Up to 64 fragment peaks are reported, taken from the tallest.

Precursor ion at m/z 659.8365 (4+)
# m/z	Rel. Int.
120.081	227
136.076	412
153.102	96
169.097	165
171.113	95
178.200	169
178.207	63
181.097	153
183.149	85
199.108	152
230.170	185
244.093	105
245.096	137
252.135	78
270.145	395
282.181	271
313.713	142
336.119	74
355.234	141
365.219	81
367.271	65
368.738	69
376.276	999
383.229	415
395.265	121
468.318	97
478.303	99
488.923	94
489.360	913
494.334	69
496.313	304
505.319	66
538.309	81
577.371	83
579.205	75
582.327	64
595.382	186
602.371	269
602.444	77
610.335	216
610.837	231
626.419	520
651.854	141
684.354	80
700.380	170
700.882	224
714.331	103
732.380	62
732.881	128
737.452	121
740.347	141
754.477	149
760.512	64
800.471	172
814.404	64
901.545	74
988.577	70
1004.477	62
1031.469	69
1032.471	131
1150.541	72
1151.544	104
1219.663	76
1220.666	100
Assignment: TPALIVYGDQDPM[+15.9949]GSSSFQHLK[+229.1629]
P(correct): 0.95
Mods: oxidation on M13 and a TMT 6/10/11-plex tag on K22
Calculated mass: 2635.3155 Da
Share of listed intensity explained: 76%
Bonds covered: 14 of 21
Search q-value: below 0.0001
Fragment annotation:
y1: 376.28
y2: 489.36
y3: 626.42
y3^2: 313.71
y4: 754.48
y5: 901.55
y6: 988.58
y7^2: 538.31
y9: 1219.66
y9^2: 610.34
y11^2: 732.38
b2: 199.11
b3: 270.15
b4: 383.23
b5: 496.31
b6: 595.38
y4-NH3: 737.45
y11-CH4SO^2: 700.38
b2-H2O: 181.10
b3-H2O: 252.14
b4-H2O: 365.22
b5-H2O: 478.30
b6-H2O: 577.37
a2: 171.11
a4: 355.23
a5: 468.32
internal-PA: 169.10
internal-DQ: 244.09
internal-PM[+15.9949]: 245.10
internal-PAL: 282.18
internal-YGD: 336.12
internal-PALI: 395.27
internal-PALIV: 494.33
imm. F: 120.08
imm. Y: 136.08
whole tag: 230.17
y9^2 iso1: 610.84
y11-CH4SO^2 iso1: 700.88
y9 iso1: 1220.67

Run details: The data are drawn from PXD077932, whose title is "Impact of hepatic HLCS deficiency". Source species: Mus musculus. The sample: run type: fraction series; material: liver; genotype: Hlcs floxed; time: 24 h fasted; tmt mix: eGFP-injected control and iCre-injected Hlcs liver knockout; fraction: 13. Digestion enzyme: trypsin. Instrument and fragmentation method: Orbitrap Fusion Lumos, HCD.